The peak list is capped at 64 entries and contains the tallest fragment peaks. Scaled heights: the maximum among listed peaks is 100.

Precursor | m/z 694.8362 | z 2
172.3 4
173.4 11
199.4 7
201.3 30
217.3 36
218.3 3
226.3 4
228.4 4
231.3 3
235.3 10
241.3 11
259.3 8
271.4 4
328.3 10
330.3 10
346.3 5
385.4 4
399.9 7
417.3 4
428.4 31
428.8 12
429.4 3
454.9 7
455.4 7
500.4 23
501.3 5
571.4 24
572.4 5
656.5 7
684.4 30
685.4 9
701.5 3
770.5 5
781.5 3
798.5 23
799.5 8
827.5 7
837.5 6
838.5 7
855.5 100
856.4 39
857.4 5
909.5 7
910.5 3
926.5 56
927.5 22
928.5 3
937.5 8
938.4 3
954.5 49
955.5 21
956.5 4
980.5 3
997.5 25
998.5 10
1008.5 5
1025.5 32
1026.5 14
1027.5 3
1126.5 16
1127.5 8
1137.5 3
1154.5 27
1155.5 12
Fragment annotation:
b8: 855.5
b9: 954.5
b8+i: 856.4
b10: 1025.5
b8^2: 428.4
b6: 684.4
b11: 1154.5
b5: 571.4
b7: 798.5
b4: 500.4
b9+i: 955.5
b10+i: 1026.5
b11+i: 1155.5
y2: 235.3
b6+i: 685.4
b7+i: 799.5
b9-17: 937.5
a8: 827.5
a6: 656.5
b8-17: 838.5
b8-18: 837.5
b5+i: 572.4
b10-17: 1008.5
b4+i: 501.3
a7: 770.5
b3: 385.4
y4-18: 417.3
b9-17+i: 938.4
b7-17: 781.5
Sequence: RVEDALNGVAEES, high
Mods: none
Chemical formula: C56H93N17O24
Monoisotopic mass: 1387.6579 Da
Intensity explained: 59%
Cleavages seen: 9 of 12
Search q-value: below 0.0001
From protein: Photosystem antenna protein-like (Tery_1667, Q114Y6)
Precursor neutral mass: 1387.658 Da

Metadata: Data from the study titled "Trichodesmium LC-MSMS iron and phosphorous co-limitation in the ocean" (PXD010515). Biological source: Trichodesmium erythraeum IMS101. Recorded for this sample: strain: IMS101. Proteolysis was carried out with trypsin. The instrument used was Orbitrap Fusion. Fragments were measured at unit resolution, so match them within 0.5 m/z.